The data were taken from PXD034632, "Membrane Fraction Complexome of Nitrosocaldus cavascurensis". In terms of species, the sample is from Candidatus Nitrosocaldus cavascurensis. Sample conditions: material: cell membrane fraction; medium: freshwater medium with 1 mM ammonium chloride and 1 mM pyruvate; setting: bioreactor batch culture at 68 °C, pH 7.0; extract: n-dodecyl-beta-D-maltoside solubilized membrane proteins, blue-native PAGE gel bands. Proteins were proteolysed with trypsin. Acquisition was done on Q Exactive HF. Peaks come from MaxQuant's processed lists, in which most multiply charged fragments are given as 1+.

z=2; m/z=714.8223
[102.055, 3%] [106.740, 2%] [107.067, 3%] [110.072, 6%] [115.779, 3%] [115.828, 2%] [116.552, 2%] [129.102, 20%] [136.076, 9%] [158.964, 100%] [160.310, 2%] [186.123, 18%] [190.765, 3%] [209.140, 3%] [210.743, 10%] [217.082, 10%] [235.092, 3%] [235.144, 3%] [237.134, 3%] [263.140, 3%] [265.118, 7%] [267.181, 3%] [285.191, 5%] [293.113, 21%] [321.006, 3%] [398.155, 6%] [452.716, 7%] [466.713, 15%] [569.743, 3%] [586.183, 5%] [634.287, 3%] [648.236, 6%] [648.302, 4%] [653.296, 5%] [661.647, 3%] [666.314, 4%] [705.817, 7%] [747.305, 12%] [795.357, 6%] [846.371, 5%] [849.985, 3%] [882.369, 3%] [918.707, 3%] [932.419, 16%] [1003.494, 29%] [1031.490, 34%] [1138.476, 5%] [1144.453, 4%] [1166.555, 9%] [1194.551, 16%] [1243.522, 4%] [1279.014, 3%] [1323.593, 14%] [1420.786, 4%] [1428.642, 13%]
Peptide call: GKVDEHEHVYES [99%]
PTMs: none; Formula: C61H89N17O23; Mass error: -1.2 ppm; Cleavages seen: 8 of 11; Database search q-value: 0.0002; Precursor neutral mass: 1427.630 Da; Residues whose order the peaks leave open: G1-K2, D4-H6
Fragment annotation:
b9 1031.490
a9 1003.494
b2 186.123
b10 1194.551
b8 932.419
b8(2+) 466.713
b11 1323.593
precursor 1428.642
y2-H2O 217.082
a10 1166.555
imm Y 136.076
precursor-H2O(2+) 705.817
b7 795.357
imm H 110.072
y3 398.155
b11-H2O(2+) 653.296
b3 285.191
y9 1144.453
b6 666.314
b6-H2O 648.302
y10 1243.522
y2 235.092
b3-H2O 267.181
y5 634.287
y7-H2O 882.369
imm E 102.055